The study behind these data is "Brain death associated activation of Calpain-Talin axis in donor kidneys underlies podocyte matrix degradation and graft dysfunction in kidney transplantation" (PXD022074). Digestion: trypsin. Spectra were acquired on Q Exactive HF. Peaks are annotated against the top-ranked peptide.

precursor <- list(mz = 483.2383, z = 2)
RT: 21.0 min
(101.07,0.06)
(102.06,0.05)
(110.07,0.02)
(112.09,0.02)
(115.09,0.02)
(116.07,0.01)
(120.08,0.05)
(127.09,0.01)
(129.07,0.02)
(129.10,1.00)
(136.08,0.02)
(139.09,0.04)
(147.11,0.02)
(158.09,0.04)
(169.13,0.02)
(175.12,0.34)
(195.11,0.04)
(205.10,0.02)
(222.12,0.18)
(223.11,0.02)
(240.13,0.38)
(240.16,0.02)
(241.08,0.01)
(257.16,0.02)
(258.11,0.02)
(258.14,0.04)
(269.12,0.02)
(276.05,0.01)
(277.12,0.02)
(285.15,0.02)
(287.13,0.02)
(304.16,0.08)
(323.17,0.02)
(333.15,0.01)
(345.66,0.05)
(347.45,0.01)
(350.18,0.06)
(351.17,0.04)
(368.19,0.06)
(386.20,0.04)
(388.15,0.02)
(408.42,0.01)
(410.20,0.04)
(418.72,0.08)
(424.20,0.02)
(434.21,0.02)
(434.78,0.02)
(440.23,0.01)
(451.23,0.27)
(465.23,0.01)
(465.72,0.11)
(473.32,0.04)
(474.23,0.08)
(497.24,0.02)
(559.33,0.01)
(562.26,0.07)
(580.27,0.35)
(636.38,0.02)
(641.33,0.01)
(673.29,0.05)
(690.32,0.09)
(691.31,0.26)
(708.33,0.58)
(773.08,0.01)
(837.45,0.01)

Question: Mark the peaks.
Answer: 175.12 is y1 +R | 304.16 is y2 +E | 451.23 is y3 +F | 580.27 is y4 +E | 708.33 is y5 +Q | 418.72 is y6(2+) +K | 258.14 is b2 +EK | 386.20 is b3 +Q | 158.09 is y1-NH3 | 287.13 is y2-NH3 | 434.21 is y3-NH3 | 562.26 is y4-H2O | 690.32 is y5-H2O | 691.31 is y5-NH3 | 345.66 is y5-H2O(2+) | 410.20 is y6-NH3(2+) | 240.13 is b2-H2O | 368.19 is b3-H2O | 497.24 is b4-H2O | 102.06 is a1 | 474.23 is precursor-H2O(2+) | 257.16 is internal KQ | 258.11 is internal QE | 277.12 is internal EF | 101.07 is immonium Q | 112.09 is immonium R-NH3 | 120.08 is immonium F

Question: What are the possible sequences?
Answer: EKQEFER (prob. 99%)